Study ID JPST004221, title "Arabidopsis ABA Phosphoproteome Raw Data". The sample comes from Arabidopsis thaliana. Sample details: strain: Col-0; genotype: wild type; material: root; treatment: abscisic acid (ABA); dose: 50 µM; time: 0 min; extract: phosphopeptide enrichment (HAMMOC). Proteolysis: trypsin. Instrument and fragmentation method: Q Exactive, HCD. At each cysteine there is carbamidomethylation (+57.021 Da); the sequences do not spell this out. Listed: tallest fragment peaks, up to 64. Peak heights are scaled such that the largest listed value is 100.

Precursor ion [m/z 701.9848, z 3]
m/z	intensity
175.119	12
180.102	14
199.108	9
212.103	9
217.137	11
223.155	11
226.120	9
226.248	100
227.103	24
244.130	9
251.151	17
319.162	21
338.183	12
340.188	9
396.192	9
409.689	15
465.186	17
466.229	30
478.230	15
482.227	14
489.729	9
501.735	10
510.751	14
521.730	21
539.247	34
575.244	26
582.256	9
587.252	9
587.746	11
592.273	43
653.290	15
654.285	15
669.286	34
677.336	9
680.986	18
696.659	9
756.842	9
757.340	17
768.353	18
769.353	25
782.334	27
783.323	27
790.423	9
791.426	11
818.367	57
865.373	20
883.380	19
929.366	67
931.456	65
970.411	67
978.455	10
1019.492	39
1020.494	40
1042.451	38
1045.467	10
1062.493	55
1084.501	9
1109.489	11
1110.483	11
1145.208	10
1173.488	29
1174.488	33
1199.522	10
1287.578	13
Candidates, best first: {"DKYANPEIMIM(ox)ENGYGDK": 0.99}
Precursor mass error: +1.7 ppm
Neutral mass: 2102.933 Da
Residues the ladder does not order: D1-K2, Y3-A4, P6-E7, G16-K18
Assignments:
319.16 → y_3
482.23 → y_4
539.25 → y_5
653.29 → y_6
782.33 → y_7
929.37 → y_8
465.19 → y_8(2+)
1042.45 → y_9
521.73 → y_9(2+)
1173.49 → y_10
587.25 → y_10(2+)
756.84 → y_13(2+)
244.13 → b_2
478.23 → b_4
592.27 → b_5
818.37 → b_7
409.69 → b_7(2+)
931.46 → b_8
466.23 → b_8(2+)
1062.49 → b_9
865.37 → y_8-64
978.46 → y_9-64
489.73 → y_9-64(2+)
1109.49 → y_10-64
226.12 → b_2-18
227.10 → b_2-17
575.24 → b_5-17
1045.47 → b_9-17
970.41 → b_17-18(2+)
212.10 → internal-NP
340.19 → internal-PEI
1110.48 → y_10-64+i
1174.49 → y_10+i